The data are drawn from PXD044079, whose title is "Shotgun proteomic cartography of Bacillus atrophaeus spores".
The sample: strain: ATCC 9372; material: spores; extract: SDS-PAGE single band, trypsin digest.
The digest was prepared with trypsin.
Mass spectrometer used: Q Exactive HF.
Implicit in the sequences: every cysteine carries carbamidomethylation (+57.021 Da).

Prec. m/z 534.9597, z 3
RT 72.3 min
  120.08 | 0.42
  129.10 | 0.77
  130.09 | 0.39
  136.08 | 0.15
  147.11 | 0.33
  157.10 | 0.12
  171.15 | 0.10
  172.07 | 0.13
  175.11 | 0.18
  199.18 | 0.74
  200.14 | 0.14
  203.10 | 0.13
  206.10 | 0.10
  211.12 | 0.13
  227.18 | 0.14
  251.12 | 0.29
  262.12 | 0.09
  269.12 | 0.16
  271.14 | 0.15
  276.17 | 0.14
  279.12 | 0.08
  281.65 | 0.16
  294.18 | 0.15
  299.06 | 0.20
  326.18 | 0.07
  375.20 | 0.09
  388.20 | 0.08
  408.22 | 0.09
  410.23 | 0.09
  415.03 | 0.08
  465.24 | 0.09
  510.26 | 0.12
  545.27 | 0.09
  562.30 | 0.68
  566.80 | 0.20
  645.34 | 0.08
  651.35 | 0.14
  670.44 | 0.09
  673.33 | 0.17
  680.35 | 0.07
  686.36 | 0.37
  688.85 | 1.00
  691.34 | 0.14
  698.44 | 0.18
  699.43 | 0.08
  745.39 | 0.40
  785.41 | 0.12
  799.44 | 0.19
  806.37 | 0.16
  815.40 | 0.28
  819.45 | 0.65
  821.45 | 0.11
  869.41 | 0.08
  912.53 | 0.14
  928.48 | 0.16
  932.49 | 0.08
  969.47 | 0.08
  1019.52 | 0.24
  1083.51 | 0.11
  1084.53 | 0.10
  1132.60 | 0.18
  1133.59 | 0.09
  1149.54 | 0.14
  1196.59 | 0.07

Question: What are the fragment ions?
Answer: Imm-F (120.08); y1-18 (129.10); y1-17 (130.09); y1 (147.11); internal GN (172.07); a2 (199.18); b2 (227.18); internal NF (262.12); internal PGN (269.12); y2-18 (276.17); y5^2 (281.65); y2 (294.18); y3 (408.22); y4 (465.24); y5-17 (545.27); y5 (562.30); a6 (670.44); y6-18 (673.33); y12^2 (688.85); y6 (691.34); b6 (698.44); y13^2 (745.39); y7 (806.37); b8 (912.53)

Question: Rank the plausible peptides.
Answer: {"IIARPFVDEPGNFK": "99%"}
Probable second peptide in the scan: TTNGVLSFSHLTAEK, 3+, precursor 535.61. Ions: b2 (203.10); y7 (785.41); y8 (932.49); y9 (1019.52); y10 (1132.60)